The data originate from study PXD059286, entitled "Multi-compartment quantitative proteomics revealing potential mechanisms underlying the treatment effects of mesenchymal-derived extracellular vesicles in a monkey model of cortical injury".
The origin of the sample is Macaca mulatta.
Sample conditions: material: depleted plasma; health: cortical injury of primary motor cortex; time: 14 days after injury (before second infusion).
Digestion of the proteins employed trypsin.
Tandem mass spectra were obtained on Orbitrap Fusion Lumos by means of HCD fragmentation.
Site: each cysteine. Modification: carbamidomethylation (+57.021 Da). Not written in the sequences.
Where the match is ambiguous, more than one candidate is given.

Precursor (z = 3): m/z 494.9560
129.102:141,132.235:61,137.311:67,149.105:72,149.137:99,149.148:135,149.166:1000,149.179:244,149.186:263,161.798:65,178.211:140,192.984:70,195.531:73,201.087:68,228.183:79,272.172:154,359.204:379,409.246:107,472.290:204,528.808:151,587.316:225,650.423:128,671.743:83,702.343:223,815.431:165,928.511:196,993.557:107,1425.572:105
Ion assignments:
m/z 201.087: b2+
m/z 272.172: y2+
m/z 359.204: y3+
m/z 409.246: b4-H2O+
m/z 472.290: y4+
m/z 528.808: y9++
m/z 587.316: y5+
m/z 650.423: b6-H2O+
m/z 702.343: y6+
m/z 815.431: y7+
m/z 928.511: y8+
m/z 993.557: b9-H2O+
Plausible peptides: {"EALIKILDDLSPR": "confident, 99%"}
Elemental formula: C66H115N17O21 | Calculated monoisotopic mass: 1481.8453 Da | Intensity explained: 44% | Bonds covered: 9 of 12 | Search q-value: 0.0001 | Neutral mass: 1481.846 Da | Order not fixed by the main ion series: E1-A2, P12-R13